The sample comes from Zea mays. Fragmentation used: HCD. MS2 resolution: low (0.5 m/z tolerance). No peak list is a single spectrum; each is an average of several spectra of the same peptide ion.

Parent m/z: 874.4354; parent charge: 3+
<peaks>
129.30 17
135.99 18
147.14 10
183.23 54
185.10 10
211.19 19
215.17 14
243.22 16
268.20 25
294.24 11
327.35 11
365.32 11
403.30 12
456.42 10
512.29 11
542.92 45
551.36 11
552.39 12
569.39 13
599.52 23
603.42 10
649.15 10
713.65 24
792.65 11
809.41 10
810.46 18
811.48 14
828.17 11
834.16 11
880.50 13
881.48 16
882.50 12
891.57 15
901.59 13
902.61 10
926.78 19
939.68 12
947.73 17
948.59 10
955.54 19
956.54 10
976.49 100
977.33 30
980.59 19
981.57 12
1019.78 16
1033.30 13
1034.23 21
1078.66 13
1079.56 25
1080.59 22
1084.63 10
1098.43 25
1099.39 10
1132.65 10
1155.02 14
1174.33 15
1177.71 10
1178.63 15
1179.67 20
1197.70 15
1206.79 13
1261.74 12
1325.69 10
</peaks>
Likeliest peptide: PLGYGDTGSVHLVELQGSGELFAM[+15.9949]K
Chance of being right: 99%
Chemical formula: C116H181N29O38S
Theoretical neutral mass: 2620.2843 Da
Intensity explained: 41%
Residues the ladder does not order: P1-L2, Y4-D6, T7-H11, L15-Q16, G17-L21
Peak labels: 183.23 a2, 542.92 b11++, 268.20 b3, 713.65 b14++, 599.52 b12++, 1179.67 y11-NH3 or b12-H2O, 211.19 b2, 955.54 y9, 135.99 imm(Y), 881.48 y8-NH3, 1178.63 y11-H2O, 1197.70 b12, 880.50 y8-H2O, 403.30 a4, 882.50 y8-NH3 iso1, 834.16 b16++, 512.29 y4, 365.32 y3, 294.24 y2, 649.15 b13++, 147.14 y1, 603.42 b6, 1177.71 y22++, 1325.69 y12, 956.54 y9 iso1, 1084.63 b11